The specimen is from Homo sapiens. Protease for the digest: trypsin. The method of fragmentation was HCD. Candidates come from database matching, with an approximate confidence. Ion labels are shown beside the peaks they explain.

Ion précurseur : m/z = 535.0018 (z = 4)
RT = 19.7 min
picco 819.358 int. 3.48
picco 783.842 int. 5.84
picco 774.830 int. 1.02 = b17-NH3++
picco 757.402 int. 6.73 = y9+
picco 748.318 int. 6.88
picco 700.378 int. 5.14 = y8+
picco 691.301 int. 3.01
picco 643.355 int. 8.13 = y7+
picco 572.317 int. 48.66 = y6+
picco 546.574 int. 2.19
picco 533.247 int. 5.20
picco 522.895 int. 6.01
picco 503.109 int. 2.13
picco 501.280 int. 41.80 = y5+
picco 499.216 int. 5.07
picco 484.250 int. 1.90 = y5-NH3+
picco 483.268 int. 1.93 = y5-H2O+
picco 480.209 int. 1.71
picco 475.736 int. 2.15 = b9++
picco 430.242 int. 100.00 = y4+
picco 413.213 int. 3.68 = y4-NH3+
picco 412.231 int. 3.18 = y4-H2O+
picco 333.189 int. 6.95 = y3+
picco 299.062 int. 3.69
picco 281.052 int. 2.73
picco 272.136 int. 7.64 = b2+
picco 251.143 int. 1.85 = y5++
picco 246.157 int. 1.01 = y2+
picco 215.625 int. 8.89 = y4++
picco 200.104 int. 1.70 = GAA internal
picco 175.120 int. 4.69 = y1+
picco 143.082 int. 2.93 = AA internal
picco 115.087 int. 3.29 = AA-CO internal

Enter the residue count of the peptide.
Its length is 23 residues.

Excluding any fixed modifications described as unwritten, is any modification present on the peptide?
The answer is no.

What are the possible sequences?
1. RDGRPGSSHNGSGDGGAAAPSAR (confidence 99%)

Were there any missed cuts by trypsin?
Uncut after R1; total 1.